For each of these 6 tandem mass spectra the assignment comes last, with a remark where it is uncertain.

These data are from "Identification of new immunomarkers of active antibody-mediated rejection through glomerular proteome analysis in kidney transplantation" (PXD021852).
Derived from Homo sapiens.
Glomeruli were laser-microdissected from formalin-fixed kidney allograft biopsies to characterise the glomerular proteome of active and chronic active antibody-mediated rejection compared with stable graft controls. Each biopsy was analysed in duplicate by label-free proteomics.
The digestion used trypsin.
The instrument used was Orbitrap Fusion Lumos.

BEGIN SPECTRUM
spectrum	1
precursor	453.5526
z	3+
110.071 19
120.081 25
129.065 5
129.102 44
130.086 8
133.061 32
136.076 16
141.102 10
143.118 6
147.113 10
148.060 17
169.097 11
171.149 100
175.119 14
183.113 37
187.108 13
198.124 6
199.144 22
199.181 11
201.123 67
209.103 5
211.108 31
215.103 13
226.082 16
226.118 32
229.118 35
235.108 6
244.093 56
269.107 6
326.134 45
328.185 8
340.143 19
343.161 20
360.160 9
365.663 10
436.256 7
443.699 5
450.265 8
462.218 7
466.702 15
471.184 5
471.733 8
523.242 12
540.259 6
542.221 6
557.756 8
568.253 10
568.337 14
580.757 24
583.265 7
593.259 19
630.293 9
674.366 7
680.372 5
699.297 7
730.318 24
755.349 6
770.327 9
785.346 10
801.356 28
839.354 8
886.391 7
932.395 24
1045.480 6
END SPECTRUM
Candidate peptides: {"VVDLMAHMAS[Formyl]KE": "strong"}
Mods: formylation on S10
Molecular formula: C57H95N15O19S2
Bond coverage: 9 of 11
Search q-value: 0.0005
Observed mass: 1357.636 Da
Labelled peaks:
immonium H 110.071
y1+ 148.060
a2+ 171.149
b2+ 199.144
VDL internal 328.185
MAH internal 340.143
DLM internal 360.160
y6++ 365.663
y4+ 462.218
y8++ 466.702
MAHM internal 471.184
y9++ 523.242
y10++ 580.757
y5+ 593.259
y11++ 630.293
y6+ 730.318
y7+ 801.356
y8+ 932.395
y9+ 1045.480

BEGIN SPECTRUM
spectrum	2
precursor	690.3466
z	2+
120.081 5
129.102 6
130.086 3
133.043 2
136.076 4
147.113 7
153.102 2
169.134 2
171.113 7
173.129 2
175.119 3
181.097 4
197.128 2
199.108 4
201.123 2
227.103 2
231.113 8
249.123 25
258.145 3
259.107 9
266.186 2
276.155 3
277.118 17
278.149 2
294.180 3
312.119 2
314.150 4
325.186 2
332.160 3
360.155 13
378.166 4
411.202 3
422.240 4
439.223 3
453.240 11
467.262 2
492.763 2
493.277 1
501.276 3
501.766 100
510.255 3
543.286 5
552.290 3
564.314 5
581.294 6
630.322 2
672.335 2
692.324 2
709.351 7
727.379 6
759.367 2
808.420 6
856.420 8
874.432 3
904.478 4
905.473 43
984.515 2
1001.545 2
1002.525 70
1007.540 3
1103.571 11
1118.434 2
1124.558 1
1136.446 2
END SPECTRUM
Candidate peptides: {"EFTPPVQAAYQ[Deamidated]K": "very strong"}
Mods: deamidation on Q11
Molecular formula: C64H94N14O20
Bond coverage: 10 of 11
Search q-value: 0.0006
Observed mass: 1378.679 Da
Labelled peaks:
immonium F 120.081
y1-H2O+ 129.102
y1-NH3+ 130.086
immonium Y 136.076
y1+ 147.113
PV-CO internal 169.134
TP-CO internal 171.113
TP-H2O internal 181.097
PV internal 197.128
TP internal 199.108
a2+ 249.123
y2-H2O+ 258.145
b2-H2O+ 259.107
y2+ 276.155
b2+ 277.118
PPV internal 294.180
PVQ internal 325.186
b3-H2O+ 360.155
b3+ 378.166
PPVQ internal 422.240
y3+ 439.223
y8++ 453.240
PVQAA internal 467.262
PPVQA internal 493.277
y9++ 501.766
y4+ 510.255
y10-H2O++ 543.286
y10++ 552.290
PPVQAA internal 564.314
y5+ 581.294
PVQAAY internal 630.322
y6-NH3+ 692.324
y6+ 709.351
y7+ 808.420
y8+ 905.473
y9+ 1002.525
y10+ 1103.571

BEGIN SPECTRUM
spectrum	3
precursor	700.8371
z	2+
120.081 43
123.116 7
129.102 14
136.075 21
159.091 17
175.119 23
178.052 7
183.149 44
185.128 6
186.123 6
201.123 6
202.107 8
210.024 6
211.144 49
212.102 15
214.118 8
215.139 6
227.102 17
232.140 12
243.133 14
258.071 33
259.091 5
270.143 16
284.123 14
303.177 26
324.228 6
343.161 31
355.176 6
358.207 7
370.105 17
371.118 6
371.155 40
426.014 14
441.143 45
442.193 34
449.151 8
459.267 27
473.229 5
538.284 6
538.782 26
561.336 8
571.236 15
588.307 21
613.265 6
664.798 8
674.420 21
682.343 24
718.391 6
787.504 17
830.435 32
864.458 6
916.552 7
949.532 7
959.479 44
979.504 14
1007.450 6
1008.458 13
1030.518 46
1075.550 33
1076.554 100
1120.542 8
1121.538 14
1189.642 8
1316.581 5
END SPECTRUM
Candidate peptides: {"[Formyl]-DNLAEELEGVAGR": "strong"}
Mods: formylation on the N-terminus
Molecular formula: C57H93N17O24
Bond coverage: 9 of 12
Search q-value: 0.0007
Observed mass: 1399.660 Da
Labelled peaks:
y1+ 175.119
y2+ 232.140
b2+ 258.071
y3+ 303.177
a3+ 343.161
b3+ 371.155
b4+ 442.193
y5+ 459.267
b5+ 571.236
y6+ 588.307
y8+ 830.435
y9+ 959.479
y10+ 1030.518

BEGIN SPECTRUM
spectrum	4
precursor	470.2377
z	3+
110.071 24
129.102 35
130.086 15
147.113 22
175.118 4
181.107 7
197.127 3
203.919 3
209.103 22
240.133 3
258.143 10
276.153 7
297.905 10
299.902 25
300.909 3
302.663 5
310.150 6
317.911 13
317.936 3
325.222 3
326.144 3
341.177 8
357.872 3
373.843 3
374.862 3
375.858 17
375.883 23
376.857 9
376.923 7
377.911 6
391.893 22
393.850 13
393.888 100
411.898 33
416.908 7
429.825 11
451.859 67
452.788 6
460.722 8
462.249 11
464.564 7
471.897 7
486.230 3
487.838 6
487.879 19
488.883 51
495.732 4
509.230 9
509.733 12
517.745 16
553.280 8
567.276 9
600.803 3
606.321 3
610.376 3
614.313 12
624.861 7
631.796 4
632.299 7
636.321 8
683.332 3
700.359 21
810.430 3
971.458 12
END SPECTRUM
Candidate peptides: {"HATKPC[Propionamide]PNNVEK": "moderate"}
Observed mass: 1407.691 Da
Labelled peaks:
immonium H 110.071
y1-H2O+ 129.102
y1-NH3+ 130.086
y1+ 147.113
a2+ 181.107
b2+ 209.103
y2-H2O+ 258.143
y2+ 276.153
b3+ 310.150
PNN internal 326.144
b8++ 460.722
prec-NH3+++ 464.564
y8++ 486.230
b9-NH3++ 509.230
b9++ 517.745
b10++ 567.276
y10++ 600.803
b11++ 631.796
y11++ 636.321
y6-NH3+ 683.332
y6+ 700.359
y8+ 971.458

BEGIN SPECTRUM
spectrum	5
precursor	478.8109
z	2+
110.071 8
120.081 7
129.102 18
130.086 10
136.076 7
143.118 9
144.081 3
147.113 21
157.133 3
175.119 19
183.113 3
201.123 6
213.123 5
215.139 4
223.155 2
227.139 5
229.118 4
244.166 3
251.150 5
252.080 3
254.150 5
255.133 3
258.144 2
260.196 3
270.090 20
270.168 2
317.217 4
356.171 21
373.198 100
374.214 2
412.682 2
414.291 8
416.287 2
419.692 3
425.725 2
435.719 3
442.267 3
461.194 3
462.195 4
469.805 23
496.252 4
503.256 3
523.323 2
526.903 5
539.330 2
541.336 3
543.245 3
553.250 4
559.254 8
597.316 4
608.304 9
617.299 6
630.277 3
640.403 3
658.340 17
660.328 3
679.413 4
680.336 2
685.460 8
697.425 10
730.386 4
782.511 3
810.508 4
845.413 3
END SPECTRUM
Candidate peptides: {"EK[Methyl]GIVVGIK": "strong"}
Mods: methylation on K2
Molecular formula: C44H81N11O12
Bond coverage: 7 of 8
Observed mass: 955.607 Da
Labelled peaks:
y1-H2O+ 129.102
y1-NH3+ 130.086
y1+ 147.113
b4-NH3++ 213.123
a2+ 244.166
b2-H2O+ 254.150
b2-NH3+ 255.133
y2+ 260.196
y3+ 317.217
y8++ 414.291
y4+ 416.287
b4+ 442.267
prec-H2O++ 469.805
b5-H2O+ 523.323
b5+ 541.336
b6+ 640.403
b7-H2O+ 679.413
y7+ 685.460
b7+ 697.425
a8+ 782.511
b8+ 810.508

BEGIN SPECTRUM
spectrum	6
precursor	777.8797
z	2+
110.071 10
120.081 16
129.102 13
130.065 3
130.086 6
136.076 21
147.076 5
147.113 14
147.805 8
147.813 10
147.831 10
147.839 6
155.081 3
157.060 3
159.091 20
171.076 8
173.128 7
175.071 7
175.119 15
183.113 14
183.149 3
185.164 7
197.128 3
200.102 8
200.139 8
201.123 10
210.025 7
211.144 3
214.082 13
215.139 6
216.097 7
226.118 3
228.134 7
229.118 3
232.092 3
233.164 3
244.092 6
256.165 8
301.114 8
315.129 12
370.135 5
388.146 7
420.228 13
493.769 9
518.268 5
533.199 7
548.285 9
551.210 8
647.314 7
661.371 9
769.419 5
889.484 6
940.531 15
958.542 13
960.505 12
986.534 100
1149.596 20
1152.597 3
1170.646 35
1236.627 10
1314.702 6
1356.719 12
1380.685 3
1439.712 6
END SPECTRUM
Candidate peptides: {"SSGSSYPS[Formyl]LLQC[Carbamidomethyl]LK": "strong"}
Mods: formylation on S8 and carbamidomethylation on C12
Molecular formula: C66H107N17O24S
Bond coverage: 10 of 13
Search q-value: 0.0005
Observed mass: 1553.745 Da
Labelled peaks:
y1-H2O+ 129.102
y1-NH3+ 130.086
immonium Y 136.076
a2+ 147.076
y1+ 147.113
b2-H2O+ 157.060
b2+ 175.071
S[Formyl]L-CO internal 201.123
b3-H2O+ 214.082
S[Formyl]L internal 229.118
b3+ 232.092
b4-H2O+ 301.114
b5-H2O+ 388.146
y3+ 420.228
y8++ 493.769
y4+ 548.285
b6-H2O+ 551.210
y5+ 661.371
y7+ 889.484
y8+ 986.534
y9+ 1149.596
y10+ 1236.627
y12+ 1380.685